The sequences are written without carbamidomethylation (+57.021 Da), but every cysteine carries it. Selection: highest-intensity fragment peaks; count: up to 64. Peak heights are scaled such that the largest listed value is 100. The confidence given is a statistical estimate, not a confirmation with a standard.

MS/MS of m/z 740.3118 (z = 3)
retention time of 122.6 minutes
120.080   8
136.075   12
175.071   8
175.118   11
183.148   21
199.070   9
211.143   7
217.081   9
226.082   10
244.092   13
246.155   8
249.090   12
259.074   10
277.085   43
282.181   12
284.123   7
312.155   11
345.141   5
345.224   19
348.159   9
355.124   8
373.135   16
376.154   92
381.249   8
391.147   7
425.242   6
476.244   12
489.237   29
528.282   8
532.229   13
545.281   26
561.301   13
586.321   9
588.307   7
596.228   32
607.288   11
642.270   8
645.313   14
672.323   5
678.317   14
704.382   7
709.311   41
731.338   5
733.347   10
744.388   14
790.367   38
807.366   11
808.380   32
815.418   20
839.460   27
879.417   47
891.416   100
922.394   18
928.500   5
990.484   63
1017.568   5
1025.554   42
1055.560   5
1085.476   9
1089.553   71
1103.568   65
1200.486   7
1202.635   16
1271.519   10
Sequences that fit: {"SDEQFAAAQADYDEAMTEAR": "90%"}
Calculated mass: 2217.9121 Da | Intensity explained: 10% | Species: Mycobacterium tuberculosis | Observed mass: 2217.914 Da | Order not fixed by the main ion series: S1-Q9, D11-Y12, T17-E18
Peak assignments: 120.08 immonium F, 136.08 immonium Y, 175.07 a2, 175.12 y1, 246.16 y2, 476.24 y4, 607.29 y5, 678.32 y6, 807.37 y7, 922.39 y8, 1200.49 y10, 1271.52 y11
Apparently also in the isolation window: M[+15.9949]EVLVTGGDTDLGR (2+, m/z 739.86): 277.09 b2, 345.22 y3, 376.15 b3, 489.24 b4, 561.30 y5, 588.31 b5, 733.35 y7, 790.37 y8, 891.42 y9, 990.48 y10, 1103.57 y11, 1202.64 y12

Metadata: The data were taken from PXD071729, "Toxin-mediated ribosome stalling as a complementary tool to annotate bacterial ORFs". The sample derives from Mycobacterium tuberculosis H37Rv. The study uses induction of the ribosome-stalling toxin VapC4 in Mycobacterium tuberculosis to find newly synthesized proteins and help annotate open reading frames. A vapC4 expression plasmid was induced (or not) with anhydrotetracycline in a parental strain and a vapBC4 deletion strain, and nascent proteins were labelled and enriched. Digestion: trypsin. Measurements were performed with Orbitrap Eclipse as the instrument.